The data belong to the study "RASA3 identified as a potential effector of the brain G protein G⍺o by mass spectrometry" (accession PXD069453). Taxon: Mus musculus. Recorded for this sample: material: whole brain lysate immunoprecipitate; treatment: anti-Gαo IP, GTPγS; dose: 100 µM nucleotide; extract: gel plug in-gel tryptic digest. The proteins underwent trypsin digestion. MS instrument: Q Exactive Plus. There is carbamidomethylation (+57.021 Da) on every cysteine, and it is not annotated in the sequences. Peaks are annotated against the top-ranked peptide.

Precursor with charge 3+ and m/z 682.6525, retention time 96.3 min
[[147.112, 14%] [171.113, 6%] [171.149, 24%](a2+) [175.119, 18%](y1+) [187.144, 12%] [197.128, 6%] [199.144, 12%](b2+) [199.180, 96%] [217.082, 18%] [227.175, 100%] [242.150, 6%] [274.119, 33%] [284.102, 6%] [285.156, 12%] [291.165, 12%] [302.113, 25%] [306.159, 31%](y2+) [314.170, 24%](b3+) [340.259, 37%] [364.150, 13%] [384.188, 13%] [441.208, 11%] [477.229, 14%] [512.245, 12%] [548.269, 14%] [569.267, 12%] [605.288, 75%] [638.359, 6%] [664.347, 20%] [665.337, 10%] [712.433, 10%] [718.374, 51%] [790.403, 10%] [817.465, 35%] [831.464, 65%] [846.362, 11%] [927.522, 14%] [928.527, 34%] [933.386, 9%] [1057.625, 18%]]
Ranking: {"VVDAPGGGSM[+15.9949]LVM[+15.9949]EHLDMR": 0.60}
Neutral mass: 2044.936 Da